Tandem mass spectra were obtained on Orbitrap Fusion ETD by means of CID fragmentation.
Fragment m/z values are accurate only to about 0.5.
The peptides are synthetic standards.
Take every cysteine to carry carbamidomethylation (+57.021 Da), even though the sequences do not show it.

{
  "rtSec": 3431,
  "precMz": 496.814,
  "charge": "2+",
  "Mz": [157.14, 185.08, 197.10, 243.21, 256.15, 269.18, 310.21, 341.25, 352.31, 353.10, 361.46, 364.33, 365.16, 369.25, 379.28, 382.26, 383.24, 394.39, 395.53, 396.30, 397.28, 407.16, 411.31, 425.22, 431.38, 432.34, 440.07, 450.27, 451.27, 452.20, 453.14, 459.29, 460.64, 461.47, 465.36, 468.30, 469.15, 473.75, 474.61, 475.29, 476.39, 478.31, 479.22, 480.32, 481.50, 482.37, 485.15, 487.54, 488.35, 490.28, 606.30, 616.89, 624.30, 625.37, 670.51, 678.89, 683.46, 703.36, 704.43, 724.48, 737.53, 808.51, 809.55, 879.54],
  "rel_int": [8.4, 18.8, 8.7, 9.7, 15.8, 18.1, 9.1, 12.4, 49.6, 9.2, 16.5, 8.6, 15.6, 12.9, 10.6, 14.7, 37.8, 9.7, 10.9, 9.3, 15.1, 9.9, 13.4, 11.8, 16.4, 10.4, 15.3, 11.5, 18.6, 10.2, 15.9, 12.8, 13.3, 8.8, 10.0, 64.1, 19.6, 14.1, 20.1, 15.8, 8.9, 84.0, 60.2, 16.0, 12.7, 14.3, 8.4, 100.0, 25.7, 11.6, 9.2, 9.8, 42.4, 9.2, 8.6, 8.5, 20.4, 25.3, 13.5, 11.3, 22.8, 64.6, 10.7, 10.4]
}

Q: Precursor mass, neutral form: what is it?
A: 991.613 Da, calculated as (m/z − 1.00728) × 2.

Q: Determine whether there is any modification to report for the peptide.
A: No, nothing to report.

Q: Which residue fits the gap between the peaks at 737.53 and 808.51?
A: The gap is 70.98, which matches alanine (A), residue mass 71.04.

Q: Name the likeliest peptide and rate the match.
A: LAALELILH (high, 99%)

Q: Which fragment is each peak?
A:
m/z 269.18: y(2)
m/z 382.26: y(3)
m/z 624.30: y(5)
m/z 737.53: y(6)
m/z 808.51: y(7)
m/z 879.54: y(8)
m/z 185.08: b(2)
m/z 256.15: b(3)
m/z 369.25: b(4)
m/z 724.48: b(7)
m/z 157.14: a(2)
m/z 487.54: prec-H2O^2
m/z 625.37: y(5) iso1
m/z 809.55: y(7) iso1

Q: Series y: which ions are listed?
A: y2, y3, y5, y6, y7 and y8.

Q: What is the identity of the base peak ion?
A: The annotation at m/z 487.54 is prec-H2O^2, which stands for the whole peptide after loss of water.

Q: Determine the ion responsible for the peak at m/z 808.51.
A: m/z 808.51 represents y(7), namely the last 7 residues (ALELILH), charge 1+.

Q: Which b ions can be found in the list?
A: b2, b3, b4 and b7.